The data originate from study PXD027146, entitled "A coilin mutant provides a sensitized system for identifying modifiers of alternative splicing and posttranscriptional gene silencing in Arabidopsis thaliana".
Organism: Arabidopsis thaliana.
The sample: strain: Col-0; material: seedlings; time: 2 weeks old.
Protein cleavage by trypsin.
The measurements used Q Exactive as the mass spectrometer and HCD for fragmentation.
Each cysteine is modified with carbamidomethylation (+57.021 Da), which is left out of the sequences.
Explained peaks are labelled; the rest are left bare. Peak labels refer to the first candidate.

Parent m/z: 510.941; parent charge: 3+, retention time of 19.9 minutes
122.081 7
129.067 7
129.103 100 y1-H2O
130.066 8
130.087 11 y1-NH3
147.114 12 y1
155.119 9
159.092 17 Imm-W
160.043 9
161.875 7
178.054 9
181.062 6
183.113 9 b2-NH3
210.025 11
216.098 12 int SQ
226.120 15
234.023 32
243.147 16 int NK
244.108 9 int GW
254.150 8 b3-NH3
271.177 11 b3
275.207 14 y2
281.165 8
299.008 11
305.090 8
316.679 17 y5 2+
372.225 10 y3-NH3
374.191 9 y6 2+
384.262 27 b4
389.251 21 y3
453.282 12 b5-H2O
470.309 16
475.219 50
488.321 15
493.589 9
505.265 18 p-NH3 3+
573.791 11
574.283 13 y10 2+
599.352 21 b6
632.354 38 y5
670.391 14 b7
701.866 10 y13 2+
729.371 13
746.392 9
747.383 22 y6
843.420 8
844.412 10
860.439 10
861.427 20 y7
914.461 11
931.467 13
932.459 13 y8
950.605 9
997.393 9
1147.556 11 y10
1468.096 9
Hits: {"KAALSQANN[Deamidated]GWNKK": "confident, 98%"}
Matched intensity: 59%
From protein: Coilin (COIL, Q8RWK8)
Protein positions: 564-577
Observed mass: 1529.801 Da